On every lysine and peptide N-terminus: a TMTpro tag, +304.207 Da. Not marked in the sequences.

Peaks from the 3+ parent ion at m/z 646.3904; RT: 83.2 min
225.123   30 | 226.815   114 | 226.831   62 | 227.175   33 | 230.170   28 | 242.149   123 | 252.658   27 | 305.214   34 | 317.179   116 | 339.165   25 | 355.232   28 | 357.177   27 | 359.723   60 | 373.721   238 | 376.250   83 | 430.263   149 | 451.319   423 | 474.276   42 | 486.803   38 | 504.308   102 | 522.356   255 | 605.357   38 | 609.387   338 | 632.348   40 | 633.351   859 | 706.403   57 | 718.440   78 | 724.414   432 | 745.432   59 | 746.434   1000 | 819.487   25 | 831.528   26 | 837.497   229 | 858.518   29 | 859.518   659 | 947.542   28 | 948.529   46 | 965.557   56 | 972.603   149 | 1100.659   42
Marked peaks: 451.319 y1, 522.356 y2, 609.387 y3, 724.414 y4, 837.497 y5, 965.557 y6, 376.250 b1, 504.308 b2, 633.351 b3, 746.434 b4, 859.518 b5, 972.603 b6, 1100.659 b7, 706.403 y4-H2O, 819.487 y5-H2O, 947.542 y6-H2O, 948.529 y6-NH3, 474.276 y6-H2O²⁺, 605.357 a3, 718.440 a4, 831.528 a5, 227.175 int II, 242.149 int LQ, 355.232 int ILQ, 357.177 int QLD, 305.214 whole tag
Best match: AQEIILQLDSAK [secure, 99%]
Modified residues: only the fixed ones | Molecular formula: C74[13C]14H151N17[15N]4O26 | Bonds covered: 11 of 11 | Protein match: Branched-chain amino acid transport system substrate-binding protein (livJ, Q6MGQ1) | Protein's organism: Bdellovibrio bacteriovorus | Order not shown by the fragments: none

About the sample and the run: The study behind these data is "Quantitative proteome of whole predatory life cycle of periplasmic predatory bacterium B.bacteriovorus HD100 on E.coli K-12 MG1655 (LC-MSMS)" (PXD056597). Species of origin: Bdellovibrio bacteriovorus HD100. Experimental condition: strain: HD100 and K-12 MG1655; material: cell pellet; genotype: wild type; medium: Ca/HEPES buffer. Proteolysis: trypsin. Instrument | Orbitrap Fusion Lumos.